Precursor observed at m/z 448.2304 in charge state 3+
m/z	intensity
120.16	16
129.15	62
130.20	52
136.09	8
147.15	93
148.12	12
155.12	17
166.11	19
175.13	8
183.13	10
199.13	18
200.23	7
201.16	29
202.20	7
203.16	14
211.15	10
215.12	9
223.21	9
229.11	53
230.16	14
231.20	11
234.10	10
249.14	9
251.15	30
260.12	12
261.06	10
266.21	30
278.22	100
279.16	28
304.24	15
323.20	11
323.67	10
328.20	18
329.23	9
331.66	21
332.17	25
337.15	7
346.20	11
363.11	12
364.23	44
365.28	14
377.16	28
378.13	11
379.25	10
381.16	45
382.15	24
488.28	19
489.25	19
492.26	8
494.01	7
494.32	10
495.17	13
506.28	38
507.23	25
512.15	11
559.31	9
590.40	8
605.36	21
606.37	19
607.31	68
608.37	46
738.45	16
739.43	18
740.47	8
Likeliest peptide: LIHQDMVEVMK
Match confidence: 98%
Formula: C58H99N15O17S2
Calculated monoisotopic mass: 1341.6785 Da
Bond coverage: 8 of 10
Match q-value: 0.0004
Protein's organism: Prymnesium parvum
Observed mass: 1341.669 Da
Stretches of unproven order: L1-H3
What each peak is: y1 +K 147.15, y2 +M 278.22, y3 +V 377.16, y4 +E 506.28, y5 +V 605.36, b3 +LIH 364.23, b4 +Q 492.26, b5 +D 607.31, b5(2+) 304.24, b6 +M 738.45, y1-H2O 129.15, y2-H2O 260.12, y4-H2O 488.28, y4-NH3 489.25, b3-H2O 346.20, b3 iso1 365.28

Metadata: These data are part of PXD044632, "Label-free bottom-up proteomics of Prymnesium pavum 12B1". This one is from Prymnesium parvum. Sample conditions: strain: 12B1; material: lyophilized cell pellet; extract: tryptic peptides (urea/SDS lysate). The digest was prepared with trypsin. The spectra come from Orbitrap Fusion, and fragmentation was by HCD. Expect fragment mass errors of up to 0.5 m/z.